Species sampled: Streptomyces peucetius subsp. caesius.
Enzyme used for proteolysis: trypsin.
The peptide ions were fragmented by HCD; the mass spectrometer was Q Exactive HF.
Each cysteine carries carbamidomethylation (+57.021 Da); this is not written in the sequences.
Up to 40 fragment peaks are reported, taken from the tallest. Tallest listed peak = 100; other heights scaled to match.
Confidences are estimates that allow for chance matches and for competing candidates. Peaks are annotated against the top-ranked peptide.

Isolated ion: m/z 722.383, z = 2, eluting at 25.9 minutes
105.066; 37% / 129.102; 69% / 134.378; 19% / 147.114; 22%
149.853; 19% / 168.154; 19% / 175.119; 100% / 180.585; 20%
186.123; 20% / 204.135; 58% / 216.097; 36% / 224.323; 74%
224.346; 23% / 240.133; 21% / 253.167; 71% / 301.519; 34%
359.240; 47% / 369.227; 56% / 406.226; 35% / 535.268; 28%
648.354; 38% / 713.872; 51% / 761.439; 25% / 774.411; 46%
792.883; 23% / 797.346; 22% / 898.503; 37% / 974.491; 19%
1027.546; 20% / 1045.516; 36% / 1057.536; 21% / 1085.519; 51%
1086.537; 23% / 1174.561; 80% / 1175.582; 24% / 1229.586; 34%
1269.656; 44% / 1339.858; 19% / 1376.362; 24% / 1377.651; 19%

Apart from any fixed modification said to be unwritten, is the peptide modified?
None to report.

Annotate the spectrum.
y1 (175.12) | y3 (359.24) | y7 (774.41) | y9 (974.49) | y10 (1045.52) | y11 (1174.56) | b10 (1085.52) | b12 (1269.66) | b2-NH3 (253.17) | precursor-NH3^2 (713.87)

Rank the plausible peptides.
LREAAENATELAR
Reliability: 99%
Next best: n/a
Likely also present: SQDSEHLLETTGK/2 at m/z 722.85, with y1 (147.11) | y2 (204.14) | b2 (216.10) | y6 (648.35) | y7 (761.44) | b7 (797.35) | y8 (898.50) | y9 (1027.55)